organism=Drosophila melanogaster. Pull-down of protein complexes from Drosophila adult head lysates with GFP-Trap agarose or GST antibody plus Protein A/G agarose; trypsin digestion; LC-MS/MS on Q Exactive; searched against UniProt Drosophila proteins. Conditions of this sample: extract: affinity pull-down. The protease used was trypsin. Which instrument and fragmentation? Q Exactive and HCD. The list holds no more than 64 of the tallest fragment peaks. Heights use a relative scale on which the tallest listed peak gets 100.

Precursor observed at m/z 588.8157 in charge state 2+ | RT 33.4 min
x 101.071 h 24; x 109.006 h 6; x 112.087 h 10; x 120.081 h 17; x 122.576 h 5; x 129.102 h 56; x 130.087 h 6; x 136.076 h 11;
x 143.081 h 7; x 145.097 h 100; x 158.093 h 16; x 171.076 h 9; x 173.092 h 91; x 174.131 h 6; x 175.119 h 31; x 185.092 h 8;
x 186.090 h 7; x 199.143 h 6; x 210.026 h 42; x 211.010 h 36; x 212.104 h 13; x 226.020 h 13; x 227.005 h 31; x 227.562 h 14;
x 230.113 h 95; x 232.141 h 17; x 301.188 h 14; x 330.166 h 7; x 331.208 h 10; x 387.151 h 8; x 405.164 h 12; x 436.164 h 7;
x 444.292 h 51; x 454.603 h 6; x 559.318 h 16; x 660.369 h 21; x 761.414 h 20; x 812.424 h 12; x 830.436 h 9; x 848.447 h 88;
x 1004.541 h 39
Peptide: TAGVSTTDLVGR
Conf.: secure
Formula: C48H85N15O19 | Monoisotopic mass: 1175.6146 Da | Precursor error: +1.9 ppm | Share of listed intensity explained: 65% | Bond coverage: 10 of 11 | Protein's organism: Drosophila melanogaster
Matched peaks: imm(R-NH3) (112.087), a2 (145.097), y1-NH3 (158.093), b2 (173.092), y1 (175.119), b3-H2O (212.104), b3 (230.113), y2 (232.141), internal TDL (330.166), y3 (331.208), internal STTD (405.164), y4 (444.292), y5 (559.318), y6 (660.369), y7 (761.414), y8-H2O (830.436), y8 (848.447), y10 (1004.541)